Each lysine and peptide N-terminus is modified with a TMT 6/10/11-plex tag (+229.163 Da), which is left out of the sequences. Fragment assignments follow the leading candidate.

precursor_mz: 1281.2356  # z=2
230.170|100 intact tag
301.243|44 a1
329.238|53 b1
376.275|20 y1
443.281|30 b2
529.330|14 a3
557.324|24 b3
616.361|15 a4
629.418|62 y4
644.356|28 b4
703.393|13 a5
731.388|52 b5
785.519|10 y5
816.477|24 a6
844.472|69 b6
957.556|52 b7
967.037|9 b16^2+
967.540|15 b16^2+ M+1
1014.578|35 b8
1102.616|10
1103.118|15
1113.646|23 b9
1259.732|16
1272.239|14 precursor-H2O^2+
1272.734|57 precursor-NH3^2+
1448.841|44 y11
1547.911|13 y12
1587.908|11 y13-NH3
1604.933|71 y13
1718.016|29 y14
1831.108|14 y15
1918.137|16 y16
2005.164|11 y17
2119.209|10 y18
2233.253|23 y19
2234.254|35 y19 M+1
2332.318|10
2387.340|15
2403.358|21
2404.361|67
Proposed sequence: VNNSSLIGVGYTQTLRPGVK
Posterior probability: 99%
Alternatives: none in contention
Chemical formula: C108[13C]8H195N29[15N]2O33; Theoretical neutral mass: 2560.4743 Da; Cleavages seen: 12 of 19; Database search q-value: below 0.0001; Measured neutral mass: 2560.457 Da

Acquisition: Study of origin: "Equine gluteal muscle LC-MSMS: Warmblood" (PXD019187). Species of origin: Equus caballus. Recorded for this sample: strain: Warmblood; material: gluteus medius muscle; mixed groups: myofibrillar myopathy and control horses in one TMT10 set; extract: RIPA buffer protein extract, tryptic peptides. The proteins had been digested by trypsin. The instrument was Q Exactive HF.